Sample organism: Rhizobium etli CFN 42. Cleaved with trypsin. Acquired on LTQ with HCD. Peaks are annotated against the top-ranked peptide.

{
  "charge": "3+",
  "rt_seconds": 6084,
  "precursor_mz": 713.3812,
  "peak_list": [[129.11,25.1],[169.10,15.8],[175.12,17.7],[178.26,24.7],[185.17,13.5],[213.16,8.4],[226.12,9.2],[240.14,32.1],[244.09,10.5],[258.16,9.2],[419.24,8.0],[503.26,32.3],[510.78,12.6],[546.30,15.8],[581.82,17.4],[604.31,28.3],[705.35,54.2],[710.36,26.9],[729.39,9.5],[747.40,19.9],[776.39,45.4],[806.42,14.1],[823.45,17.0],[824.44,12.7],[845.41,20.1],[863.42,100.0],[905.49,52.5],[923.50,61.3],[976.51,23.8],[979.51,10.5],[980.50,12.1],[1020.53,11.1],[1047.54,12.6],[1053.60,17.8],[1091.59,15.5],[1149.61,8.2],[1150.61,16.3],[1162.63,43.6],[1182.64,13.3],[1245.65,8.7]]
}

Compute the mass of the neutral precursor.
A neutral mass of 2137.122 Da follows from (m/z − 1.00728) × 3.

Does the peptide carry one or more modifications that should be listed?
No, none to report.

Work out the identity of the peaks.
{"y1": 175.12, "y5": 503.26, "y6": 604.31, "y7": 705.35, "y8": 776.39, "y9": 863.42, "y10": 976.51, "y11": 1047.54, "b8": 824.44, "b9": 923.50, "b10²⁺": 510.78, "b11": 1091.59, "b11²⁺": 546.30, "b12": 1162.63, "b12²⁺": 581.82, "y9-H2O": 845.41, "b8-H2O": 806.42, "b9-H2O": 905.49, "int. PA": 169.10, "int. PAA": 240.14}

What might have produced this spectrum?
NGILHTSTVPAAISATTGEAAR, very high, 99%

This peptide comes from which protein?
N5-carboxyaminoimidazole ribonucleotide synthase (purK, Q2K4E8), residues 228 to 249.

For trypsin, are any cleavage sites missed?
None present.